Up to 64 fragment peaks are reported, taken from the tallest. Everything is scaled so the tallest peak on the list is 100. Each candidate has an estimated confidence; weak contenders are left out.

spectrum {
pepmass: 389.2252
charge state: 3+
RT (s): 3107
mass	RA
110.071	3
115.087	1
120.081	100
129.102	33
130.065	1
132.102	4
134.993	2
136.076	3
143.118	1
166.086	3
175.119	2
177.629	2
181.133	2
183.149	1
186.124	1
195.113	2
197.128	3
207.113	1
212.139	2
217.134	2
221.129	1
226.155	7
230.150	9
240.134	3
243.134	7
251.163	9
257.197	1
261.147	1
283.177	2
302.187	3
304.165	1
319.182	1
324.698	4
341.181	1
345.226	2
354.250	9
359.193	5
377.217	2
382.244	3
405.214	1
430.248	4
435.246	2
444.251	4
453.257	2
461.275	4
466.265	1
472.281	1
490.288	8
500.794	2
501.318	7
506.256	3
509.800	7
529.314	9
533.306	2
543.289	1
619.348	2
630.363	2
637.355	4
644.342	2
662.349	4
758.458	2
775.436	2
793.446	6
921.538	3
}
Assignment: FPKGVFTKEL
Match confidence: 0.99
Calculated mass: 1164.6543 Da; Error: -0.4 ppm; Share of listed intensity explained: 66%; Bond coverage: 8 of 9; Source protein: Peroxiredoxin-6 (PRDX6, P30041); Taxon: Homo sapiens; Residues whose order the peaks leave open: T7-K8
Annotation: {"Imm-F": 120.081, "y1": 132.102, "KG internal": 186.124, "b4-NH3²⁺": 207.113, "TK-H2O internal": 212.139, "a2": 217.134, "PK internal": 226.155, "TK internal": 230.150, "y2-H2O": 243.134, "y2": 261.147, "PKG internal": 283.177, "GVF internal": 304.165, "y5²⁺": 319.182, "TKE-H2O internal": 341.181, "a3": 345.226, "TKE internal": 359.193, "FTK internal": 377.217, "PKGV internal": 382.244, "GVFT internal": 405.214, "b4": 430.248, "y8²⁺": 461.275, "y4-H2O": 472.281, "y4": 490.288, "y9-H2O²⁺": 500.794, "a5": 501.318, "y9²⁺": 509.800, "b5": 529.314, "y5-H2O": 619.348, "PKGVFT internal": 630.363, "y5": 637.355, "y7-H2O": 775.436, "y7": 793.446, "y8": 921.538}

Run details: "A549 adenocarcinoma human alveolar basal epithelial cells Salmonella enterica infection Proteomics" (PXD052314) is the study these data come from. The study's record names Escherichia coli and Homo sapiens. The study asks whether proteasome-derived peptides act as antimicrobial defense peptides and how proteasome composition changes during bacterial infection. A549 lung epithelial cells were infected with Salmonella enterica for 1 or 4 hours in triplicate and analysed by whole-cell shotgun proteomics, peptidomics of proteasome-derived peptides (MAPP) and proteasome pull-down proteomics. Recorded for this sample: strain: A549; material: cells. Undigested sample; no protease applied. Instrument and fragmentation method: Orbitrap Exploris 480, HCD.